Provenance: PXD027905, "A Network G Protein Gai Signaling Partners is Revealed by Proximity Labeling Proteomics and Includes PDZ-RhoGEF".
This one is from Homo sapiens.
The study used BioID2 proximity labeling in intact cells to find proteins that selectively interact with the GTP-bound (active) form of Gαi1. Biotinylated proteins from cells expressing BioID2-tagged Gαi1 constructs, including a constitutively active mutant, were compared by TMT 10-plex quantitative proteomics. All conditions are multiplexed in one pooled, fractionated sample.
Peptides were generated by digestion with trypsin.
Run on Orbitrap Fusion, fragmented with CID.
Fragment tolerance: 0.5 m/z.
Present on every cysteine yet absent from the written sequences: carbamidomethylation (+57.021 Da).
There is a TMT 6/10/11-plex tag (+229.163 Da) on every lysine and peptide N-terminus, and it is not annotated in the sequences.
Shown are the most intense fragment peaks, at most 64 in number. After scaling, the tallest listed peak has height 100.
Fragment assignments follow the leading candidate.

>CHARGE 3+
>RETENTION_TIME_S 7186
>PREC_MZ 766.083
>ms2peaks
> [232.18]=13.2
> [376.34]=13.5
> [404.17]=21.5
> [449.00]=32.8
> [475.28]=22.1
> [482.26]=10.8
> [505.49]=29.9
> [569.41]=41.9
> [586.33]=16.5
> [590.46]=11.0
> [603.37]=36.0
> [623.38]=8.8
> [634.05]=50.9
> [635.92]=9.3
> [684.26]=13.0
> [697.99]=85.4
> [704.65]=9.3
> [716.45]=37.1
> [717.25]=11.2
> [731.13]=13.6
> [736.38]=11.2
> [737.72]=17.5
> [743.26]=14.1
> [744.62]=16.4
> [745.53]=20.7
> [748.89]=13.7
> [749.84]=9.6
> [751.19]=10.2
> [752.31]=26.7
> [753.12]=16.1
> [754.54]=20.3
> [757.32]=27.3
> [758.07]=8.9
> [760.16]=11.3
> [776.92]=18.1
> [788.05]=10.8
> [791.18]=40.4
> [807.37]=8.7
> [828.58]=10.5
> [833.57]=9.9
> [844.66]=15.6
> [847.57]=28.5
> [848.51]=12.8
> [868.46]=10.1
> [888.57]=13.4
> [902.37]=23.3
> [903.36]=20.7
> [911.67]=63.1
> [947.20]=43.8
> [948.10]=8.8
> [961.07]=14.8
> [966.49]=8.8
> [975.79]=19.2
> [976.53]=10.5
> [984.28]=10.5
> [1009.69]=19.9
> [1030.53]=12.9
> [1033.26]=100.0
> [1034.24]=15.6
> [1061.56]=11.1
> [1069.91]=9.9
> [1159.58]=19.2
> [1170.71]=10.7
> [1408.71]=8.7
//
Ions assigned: 232.18 (y2) | 404.17 (y4) | 475.28 (y5) | 603.37 (y6) | 716.45 (y7) | 1030.53 (y9) | 1159.58 (y10) | 736.38 (y13 2+) | 828.58 (y15 2+) | 449.00 (b7 2+) | 1009.69 (b8) | 505.49 (b8 2+) | 569.41 (b9 2+) | 634.05 (b10 2+) | 697.99 (b11 2+) | 791.18 (b12 2+) | 847.57 (b13 2+) | 911.67 (b14 2+) | 947.20 (b15 2+) | 975.79 (b16 2+) | 1033.26 (b17 2+) | 1061.56 (b18 2+) | 586.33 (y6-NH3) | 623.38 (b4-H2O) | 760.16 (precursor-H2O 3+) | 717.25 (y7 isotope)
Likeliest peptide: RPSAALALQEQWLQAGN[Deamidated]GR (confidence 98%)
Formula: C97[13C]4H163N30[15N]O30; Monoisotopic mass: 2295.2287 Da; Share of listed intensity explained: 60%; Cleavages seen: 14 of 18; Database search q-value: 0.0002; Protein: Triple functional domain protein (TRIO, O75962); Order not shown by the fragments: R1-A4, A5-L6